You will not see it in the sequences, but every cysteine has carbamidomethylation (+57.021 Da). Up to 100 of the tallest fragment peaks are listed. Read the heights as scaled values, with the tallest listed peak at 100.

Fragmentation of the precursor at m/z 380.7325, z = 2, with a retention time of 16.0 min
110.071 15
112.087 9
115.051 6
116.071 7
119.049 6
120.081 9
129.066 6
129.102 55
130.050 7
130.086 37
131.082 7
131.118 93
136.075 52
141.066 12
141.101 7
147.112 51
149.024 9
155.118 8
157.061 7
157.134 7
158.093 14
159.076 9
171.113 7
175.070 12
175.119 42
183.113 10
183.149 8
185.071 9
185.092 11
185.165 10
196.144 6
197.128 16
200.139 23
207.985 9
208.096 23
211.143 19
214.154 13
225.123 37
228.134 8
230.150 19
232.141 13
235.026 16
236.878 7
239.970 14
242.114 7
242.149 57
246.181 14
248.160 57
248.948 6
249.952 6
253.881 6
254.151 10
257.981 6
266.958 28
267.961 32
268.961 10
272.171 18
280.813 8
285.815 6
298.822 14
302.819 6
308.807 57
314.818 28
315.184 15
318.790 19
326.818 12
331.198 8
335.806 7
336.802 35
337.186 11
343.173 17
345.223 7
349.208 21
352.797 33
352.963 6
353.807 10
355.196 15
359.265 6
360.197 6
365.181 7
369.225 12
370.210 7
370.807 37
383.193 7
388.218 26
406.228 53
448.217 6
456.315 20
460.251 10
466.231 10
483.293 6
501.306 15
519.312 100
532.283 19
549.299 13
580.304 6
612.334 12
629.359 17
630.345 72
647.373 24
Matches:
1. LQLGTTK (0.99)
Monoisotopic mass: 759.4491 Da; Matched intensity: 37%; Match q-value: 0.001; Measured neutral mass: 759.450 Da; Order taken from the database: none
Peak identities: 519.312 = y5 | 630.345 = y6-NH3 | 242.149 = b2 | 248.160 = y2 | 129.102 = y1-H2O | 406.228 = y4 | 147.112 = y1 | 130.086 = y1-NH3 | 225.123 = b2-NH3 | 388.218 = y4-H2O | 647.373 = y6 | 349.208 = y3 | 230.150 = y2-H2O | 629.359 = y6-H2O | 315.184 = y6-H2O^2 | 501.306 = y5-H2O | 214.154 = a2 | 331.198 = y3-H2O

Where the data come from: Digestion was done with trypsin. For these measurements the instrument was Q Exactive and fragmentation was done by HCD.